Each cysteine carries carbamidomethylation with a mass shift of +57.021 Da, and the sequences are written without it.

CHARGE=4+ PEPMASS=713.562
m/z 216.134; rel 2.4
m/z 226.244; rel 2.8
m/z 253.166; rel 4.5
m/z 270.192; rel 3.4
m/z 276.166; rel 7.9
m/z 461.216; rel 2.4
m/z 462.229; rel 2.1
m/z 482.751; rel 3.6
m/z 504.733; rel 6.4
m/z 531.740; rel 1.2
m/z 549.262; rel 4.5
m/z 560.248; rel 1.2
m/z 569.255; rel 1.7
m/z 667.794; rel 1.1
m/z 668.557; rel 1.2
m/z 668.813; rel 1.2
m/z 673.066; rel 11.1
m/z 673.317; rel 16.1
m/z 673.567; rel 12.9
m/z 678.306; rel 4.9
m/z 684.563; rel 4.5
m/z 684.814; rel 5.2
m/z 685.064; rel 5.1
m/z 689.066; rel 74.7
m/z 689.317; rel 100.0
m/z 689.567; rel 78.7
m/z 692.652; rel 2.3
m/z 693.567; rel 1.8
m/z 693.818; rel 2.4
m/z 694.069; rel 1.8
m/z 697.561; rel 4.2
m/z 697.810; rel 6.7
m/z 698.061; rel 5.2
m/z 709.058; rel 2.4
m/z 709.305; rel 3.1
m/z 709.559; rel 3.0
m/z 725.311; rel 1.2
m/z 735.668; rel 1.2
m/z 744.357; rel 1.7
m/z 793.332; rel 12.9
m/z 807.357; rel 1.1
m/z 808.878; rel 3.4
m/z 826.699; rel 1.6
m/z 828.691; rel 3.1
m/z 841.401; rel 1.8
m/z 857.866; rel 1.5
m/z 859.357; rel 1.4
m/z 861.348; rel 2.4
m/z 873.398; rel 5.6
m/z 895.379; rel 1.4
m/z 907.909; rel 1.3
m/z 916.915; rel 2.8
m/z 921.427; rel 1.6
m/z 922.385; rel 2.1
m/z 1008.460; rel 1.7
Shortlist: {"IRPAGS[+79.9663]REDM[+15.9949]TFGAEESKDESGETR": "very high, 99%"}
PTMs: phosphorylation on S6 and oxidation on M10
Elemental formula: C111H180N35O49PS
Explained intensity: 80%
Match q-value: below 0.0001
Precursor neutral mass: 2850.219 Da
Residues whose order the peaks leave open: I1-R2, P3-D9, M10-F12, G13-E15, G22-E23, T24-R25
Fragment matches:
276.166 → y2
462.229 → y4
549.262 → y5
678.306 → y6
793.332 → y7
921.427 → y8
461.216 → y8^2
1008.460 → y9
504.733 → y9^2
569.255 → y10^2
697.810 → y13^2
895.379 → y16^2
861.348 → y23^3
270.192 → b2
531.740 → b9^2
857.866 → b15^2
922.385 → b16^2
725.311 → b19^3
859.357 → b23^3
560.248 → y10-18^2
253.166 → b2-17
482.751 → b9-98^2
744.357 → b14-98^2
808.878 → b15-98^2
873.398 → b16-98^2
916.915 → b17-98^2
689.066 → precursor-98^4
697.561 → precursor-64^4
709.058 → precursor-18^4
709.305 → precursor-17^4
689.317 → precursor-98^4 M+1
689.567 → precursor-98^4 M+2
709.559 → precursor-17^4 M+1

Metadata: The material is from Arabidopsis thaliana. The sample: strain: Col-0; genotype: wild type; material: root; treatment: abscisic acid (ABA); dose: 50 µM; time: 0 min; extract: phosphopeptide enrichment (HAMMOC). The protease used was trypsin. The mass spectrometer used was Q Exactive, with HCD as the fragmentation method.